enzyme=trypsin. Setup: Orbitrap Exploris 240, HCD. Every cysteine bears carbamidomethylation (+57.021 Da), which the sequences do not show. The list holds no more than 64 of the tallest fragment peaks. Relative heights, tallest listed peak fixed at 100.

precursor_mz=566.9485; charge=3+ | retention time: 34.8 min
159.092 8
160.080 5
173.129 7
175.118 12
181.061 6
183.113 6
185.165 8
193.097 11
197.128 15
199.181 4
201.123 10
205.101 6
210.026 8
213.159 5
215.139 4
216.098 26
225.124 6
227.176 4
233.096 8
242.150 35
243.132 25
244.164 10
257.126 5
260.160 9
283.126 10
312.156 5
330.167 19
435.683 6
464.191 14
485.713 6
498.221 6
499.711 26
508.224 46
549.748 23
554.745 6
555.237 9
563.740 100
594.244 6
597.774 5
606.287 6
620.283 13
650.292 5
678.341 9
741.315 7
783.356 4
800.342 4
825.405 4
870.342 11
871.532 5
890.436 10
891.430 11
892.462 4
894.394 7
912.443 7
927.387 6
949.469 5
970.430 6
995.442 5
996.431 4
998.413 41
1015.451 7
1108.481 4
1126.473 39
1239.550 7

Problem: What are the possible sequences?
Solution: MTSHHFEGAQILSQL
Chance of being right: 0.99
Next best: n/a

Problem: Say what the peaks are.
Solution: 563.740 -> b10^2, 998.413 -> b9, 1126.473 -> b10, 242.150 -> y2-H2O, 499.711 -> b9^2, 216.098 -> int. SQ, 243.132 -> y2-NH3, 330.167 -> y3-NH3, 464.191 -> b8^2, 620.283 -> b11^2, 201.123 -> int. LS, 260.160 -> y2, 233.096 -> b2, 741.315 -> b6, 1239.550 -> b11, 173.129 -> int. LS-CO, 594.244 -> b5, 205.101 -> a2, 435.683 -> b7^2, 927.387 -> b8, 183.113 -> int. LS-H2O, 257.126 -> int. GAQ, 227.176 -> int. IL, 199.181 -> int. IL-CO